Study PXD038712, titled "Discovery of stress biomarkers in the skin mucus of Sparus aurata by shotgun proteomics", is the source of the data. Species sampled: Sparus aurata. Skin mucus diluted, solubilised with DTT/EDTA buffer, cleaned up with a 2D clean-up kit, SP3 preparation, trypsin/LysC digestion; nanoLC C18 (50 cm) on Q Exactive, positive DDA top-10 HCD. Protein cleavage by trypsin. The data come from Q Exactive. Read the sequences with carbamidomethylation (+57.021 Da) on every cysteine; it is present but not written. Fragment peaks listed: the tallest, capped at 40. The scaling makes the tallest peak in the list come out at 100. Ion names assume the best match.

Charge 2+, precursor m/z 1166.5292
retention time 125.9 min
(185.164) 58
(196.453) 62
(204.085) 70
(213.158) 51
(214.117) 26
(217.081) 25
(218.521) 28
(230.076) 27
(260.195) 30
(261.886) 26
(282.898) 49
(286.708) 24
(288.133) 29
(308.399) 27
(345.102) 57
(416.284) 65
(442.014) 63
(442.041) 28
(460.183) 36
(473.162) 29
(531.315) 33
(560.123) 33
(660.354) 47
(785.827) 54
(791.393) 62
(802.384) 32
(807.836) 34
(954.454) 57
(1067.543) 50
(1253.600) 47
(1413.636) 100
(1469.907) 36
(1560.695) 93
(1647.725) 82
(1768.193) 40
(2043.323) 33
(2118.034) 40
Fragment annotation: 260.195 [y2 +IK], 416.284 [y4 +GV], 531.315 [y5 +D], 660.354 [y6 +E], 791.393 [y7 +M], 954.454 [y8 +Y], 1067.543 [y9 +I], 1253.600 [y11 +AD], 1413.636 [y12 +C], 1560.695 [y13 +F], 1647.725 [y14 +S], 213.158 [b2 +IV], 185.164 [a2], 214.117 [internal VN], 230.076 [internal ND], 345.102 [internal NDD], 460.183 [internal CADI], 473.162 [internal NDDQ]
Match: IVNDDQSFCADIYMEDGVIK (99%)
Modified residues: only the fixed ones; Monoisotopic mass: 2331.0399 Da; Precursor error: +1.7 ppm; Cleavages seen: 12 of 19; Source protein: Dihydropyrimidinase like 2b (DPYSL2, A0A671Z2J7); Protein positions: 109-128